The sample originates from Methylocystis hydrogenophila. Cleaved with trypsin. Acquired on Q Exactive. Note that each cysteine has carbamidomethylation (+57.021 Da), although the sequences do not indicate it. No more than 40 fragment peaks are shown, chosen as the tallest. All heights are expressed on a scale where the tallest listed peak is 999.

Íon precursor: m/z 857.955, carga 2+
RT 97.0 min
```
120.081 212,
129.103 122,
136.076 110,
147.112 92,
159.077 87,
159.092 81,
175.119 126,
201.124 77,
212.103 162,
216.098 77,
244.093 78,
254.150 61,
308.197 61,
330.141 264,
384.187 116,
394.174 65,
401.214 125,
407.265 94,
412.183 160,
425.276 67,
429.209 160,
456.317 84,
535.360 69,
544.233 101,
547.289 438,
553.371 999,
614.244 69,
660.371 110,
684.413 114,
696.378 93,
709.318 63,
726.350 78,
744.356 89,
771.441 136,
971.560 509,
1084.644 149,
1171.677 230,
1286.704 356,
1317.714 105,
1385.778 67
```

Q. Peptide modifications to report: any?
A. No, none.

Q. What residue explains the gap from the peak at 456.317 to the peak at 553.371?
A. The interval measures 97.054 and matches proline (P), residue mass 97.053.

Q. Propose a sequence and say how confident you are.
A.
  TGGNVDSILSSMPPLVK 0.99

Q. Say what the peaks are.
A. y1-H2O at 129.103, y1 at 147.112, b2 at 159.077, internal SI at 201.124, b3 at 216.098, internal PPL at 308.197, b4 at 330.141, a5 at 401.214, internal PPLV at 407.265, b5-NH3 at 412.183, b5 at 429.209, y4 at 456.317, b6 at 544.233, y5 at 553.371, b7-NH3 at 614.244, y6 at 684.413, b8 at 744.356, y7 at 771.441, y9 at 971.560, y10 at 1084.644, y11 at 1171.677, y12 at 1286.704, y13 at 1385.778

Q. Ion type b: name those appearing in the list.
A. b2, b3, b4, b5, b6 and b8.

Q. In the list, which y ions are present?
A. y1, y4, y5, y6, y7, y9, y10, y11, y12 and y13.

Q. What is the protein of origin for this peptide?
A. Oxygen-dependent coproporphyrinogen-III oxidase (hemF, A0A3G8M3K7, Methylocystis rosea), residues 307 to 323.